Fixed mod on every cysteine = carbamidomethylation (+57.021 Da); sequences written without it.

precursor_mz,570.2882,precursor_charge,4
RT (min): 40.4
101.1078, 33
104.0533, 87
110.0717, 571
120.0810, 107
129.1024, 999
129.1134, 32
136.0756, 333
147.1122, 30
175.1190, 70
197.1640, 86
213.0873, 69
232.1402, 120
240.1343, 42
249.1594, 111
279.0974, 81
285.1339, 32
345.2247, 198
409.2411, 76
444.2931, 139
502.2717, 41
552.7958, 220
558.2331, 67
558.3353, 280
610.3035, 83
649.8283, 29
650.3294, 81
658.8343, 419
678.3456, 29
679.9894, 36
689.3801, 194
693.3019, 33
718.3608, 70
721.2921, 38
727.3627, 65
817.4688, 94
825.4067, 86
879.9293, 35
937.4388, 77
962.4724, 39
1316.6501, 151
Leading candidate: KLYDSAFHPDTGEKMNVIGR (confidence 99%)
Modified residues: none
Elemental formula: C100H156N28O31S
Calculated mass: 2277.1212 Da
Explained intensity: 73%
Backbone bonds with an ion: 15 of 19
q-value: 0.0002
Protein match: Sideroflexin-2 (SFXN2, Q96NB2)
Measured neutral mass: 2277.124 Da
Stretches of unproven order: K1-Y3, S5-A6, G12-E13
Marked peaks: 101.11 a1+; 104.05 imm. M; 110.07 imm. H; 120.08 imm. F; 129.11 imm. R; 136.08 imm. Y; 175.12 y1+; 213.09 int. PD; 232.14 y2+; 279.10 int. YD; 285.13 int. FH; 345.22 y3+; 409.24 y7++; 444.29 y4+; 502.27 y9++; 552.80 y10++; 558.34 y5+; 610.30 y11++; 649.83 y12-H2O++; 650.33 y12-NH3++; 658.83 y12++; 678.35 b6+; 689.38 y6+; 718.36 y13-H2O++; 727.36 y13++; 817.47 y7+; 825.41 b7+; 879.93 y16++; 937.44 y17++; 962.47 b8+; 1316.65 y12+

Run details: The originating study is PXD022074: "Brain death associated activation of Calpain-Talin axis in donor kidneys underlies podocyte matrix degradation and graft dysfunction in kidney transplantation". The sample is from Homo sapiens. Conditions of this sample: run type: fraction series; material: kidney cortex biopsy, pooled; fraction: gel slice 17. The protease here was trypsin. Instrument of acquisition: Q Exactive HF.